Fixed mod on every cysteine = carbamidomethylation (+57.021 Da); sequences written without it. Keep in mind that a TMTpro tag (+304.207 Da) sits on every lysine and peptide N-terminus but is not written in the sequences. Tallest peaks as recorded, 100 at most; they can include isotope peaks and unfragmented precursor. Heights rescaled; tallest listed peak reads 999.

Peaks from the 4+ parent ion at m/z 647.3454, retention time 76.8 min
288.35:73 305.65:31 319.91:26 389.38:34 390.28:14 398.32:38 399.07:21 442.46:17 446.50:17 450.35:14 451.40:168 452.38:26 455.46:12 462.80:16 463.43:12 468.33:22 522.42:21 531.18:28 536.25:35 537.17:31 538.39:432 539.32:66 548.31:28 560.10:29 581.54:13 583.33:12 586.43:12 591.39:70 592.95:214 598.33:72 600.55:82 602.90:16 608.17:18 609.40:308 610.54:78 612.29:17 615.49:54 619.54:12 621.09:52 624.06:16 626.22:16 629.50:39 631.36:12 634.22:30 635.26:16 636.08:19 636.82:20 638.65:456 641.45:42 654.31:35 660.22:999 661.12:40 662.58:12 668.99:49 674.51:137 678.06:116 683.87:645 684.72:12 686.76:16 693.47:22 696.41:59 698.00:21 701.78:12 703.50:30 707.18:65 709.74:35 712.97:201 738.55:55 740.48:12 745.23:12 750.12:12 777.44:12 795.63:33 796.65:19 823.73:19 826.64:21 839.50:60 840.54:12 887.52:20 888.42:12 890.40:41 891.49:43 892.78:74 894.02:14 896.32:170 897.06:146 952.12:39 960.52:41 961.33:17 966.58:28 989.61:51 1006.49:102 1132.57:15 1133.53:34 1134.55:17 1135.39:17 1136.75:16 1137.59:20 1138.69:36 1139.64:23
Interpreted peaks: 451.40 -> y1 | 452.38 -> y1 isotope | 538.39 -> y2 | 591.39 -> y3-H2O | 592.95 -> b8 2+ | 609.40 -> y3 | 610.54 -> y3 isotope | 674.51 -> b9 2+ | 738.55 -> b10 2+ | 795.63 -> y4 | 796.65 -> y4 isotope | 839.50 -> b12 2+ | 891.49 -> y5-H2O | 896.32 -> y12 2+ or b13 2+ | 989.61 -> b14 2+
Top candidate: HPVTGQFLYQDSNWASK, high, 99%
PTMs: only the fixed ones
Elemental formula: C106[13C]14H178N26[15N]4O33
Monoisotopic mass: 2585.3524 Da
Precursor error: +0.0 ppm
Explained intensity: 28%
Cleavages seen: 8 of 16
Taxon: Homo sapiens
Neutral mass: 2585.352 Da

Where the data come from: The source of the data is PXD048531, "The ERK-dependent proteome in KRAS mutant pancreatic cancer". Sampled organism(s): Homo sapiens. The proteins had been digested by trypsin. Spectra from Orbitrap Fusion Lumos, fragmentation method CID. Low-resolution MS/MS; allow 0.5 m/z on fragment masses.